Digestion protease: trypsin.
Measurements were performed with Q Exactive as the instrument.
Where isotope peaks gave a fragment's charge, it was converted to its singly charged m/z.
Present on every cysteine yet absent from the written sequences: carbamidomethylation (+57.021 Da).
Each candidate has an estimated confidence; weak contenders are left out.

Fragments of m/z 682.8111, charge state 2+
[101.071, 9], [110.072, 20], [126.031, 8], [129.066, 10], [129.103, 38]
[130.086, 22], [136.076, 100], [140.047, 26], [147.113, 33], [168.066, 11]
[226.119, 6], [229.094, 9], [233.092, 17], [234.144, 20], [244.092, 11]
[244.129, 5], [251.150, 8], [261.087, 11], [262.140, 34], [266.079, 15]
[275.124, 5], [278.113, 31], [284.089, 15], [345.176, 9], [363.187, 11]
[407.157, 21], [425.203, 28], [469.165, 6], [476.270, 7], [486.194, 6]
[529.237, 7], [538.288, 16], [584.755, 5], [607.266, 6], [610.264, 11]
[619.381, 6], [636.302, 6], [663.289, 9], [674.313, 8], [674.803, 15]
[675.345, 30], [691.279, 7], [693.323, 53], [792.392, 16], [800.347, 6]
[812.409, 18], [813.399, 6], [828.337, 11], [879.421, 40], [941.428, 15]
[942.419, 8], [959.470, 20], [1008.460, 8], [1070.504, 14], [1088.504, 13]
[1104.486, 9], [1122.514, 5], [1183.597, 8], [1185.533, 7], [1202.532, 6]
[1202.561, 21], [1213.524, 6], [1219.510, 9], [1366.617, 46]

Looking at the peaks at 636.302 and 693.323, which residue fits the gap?
That is a gap of 57.021, so it matches glycine (G) (residue mass 57.021).

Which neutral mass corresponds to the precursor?
1363.608 Da = 2 × (m/z − 1.00728).

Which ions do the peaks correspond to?
y1 +K 147.113
y2 +S 234.144
y3 +E 363.187
y4 +L 476.270
y5 +C 636.302
y6 +G 693.323
y7 +V 792.392
y8 +S 879.421
y9 +E 1008.460
y10 +N 1122.514
b2 +GA 129.066
b5 +NNE 486.194
y1-H2O 129.103
y1-NH3 130.086
y3-H2O 345.176
y11-NH3++ 610.264
b5-NH3 469.165
a2 101.071
int(SVG-H2O) 226.119
int(SVG) 244.129

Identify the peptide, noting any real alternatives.
GANNESVGCLESK - 0.99

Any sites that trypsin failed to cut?
No missed sites.